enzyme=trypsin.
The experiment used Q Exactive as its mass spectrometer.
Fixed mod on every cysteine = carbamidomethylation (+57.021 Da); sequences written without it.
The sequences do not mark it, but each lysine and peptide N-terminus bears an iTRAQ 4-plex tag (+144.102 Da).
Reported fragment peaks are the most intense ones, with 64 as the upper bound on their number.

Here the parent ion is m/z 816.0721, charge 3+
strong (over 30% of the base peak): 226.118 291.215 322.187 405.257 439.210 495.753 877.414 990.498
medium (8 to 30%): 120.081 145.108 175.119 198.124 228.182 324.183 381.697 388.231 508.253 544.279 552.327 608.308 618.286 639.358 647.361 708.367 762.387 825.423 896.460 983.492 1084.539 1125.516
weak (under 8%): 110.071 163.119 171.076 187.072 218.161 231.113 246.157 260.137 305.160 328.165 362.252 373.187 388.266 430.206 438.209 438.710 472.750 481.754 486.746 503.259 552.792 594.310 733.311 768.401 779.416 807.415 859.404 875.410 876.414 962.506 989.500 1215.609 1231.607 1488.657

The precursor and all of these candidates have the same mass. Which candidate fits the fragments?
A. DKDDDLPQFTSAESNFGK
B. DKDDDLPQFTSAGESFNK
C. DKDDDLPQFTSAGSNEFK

Pick B, DKDDDLPQFTSAGESFNK.

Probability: 99%
Peak labels: 120.081: imm(F), 145.108: tag ion, 187.072: internal GE, 198.124: internal PQ-CO, 226.118: internal PQ, 260.137: b1+, 291.215: y1+, 324.183: b3++, 373.187: b4-NH3++, 381.697: b4++, 388.231: y2-NH3+, 405.257: y2+, 430.206: b5-H2O++, 439.210: b5++, 486.746: b6-H2O++, 495.753: b6++, 503.259: internal KDD, 544.279: b7++, 552.327: y3+, 608.308: b8++, 618.286: internal KDDD, 639.358: y4+, 647.361: b3+, 762.387: b4+, 768.401: y5+, 807.415: y6-H2O+, 825.423: y6+, 859.404: b5-H2O+, 877.414: b5+, 896.460: y7+, 962.506: a6+, 983.492: y8+, 990.498: b6+, 1084.539: y9+, 1215.609: b8+, 1231.607: y10+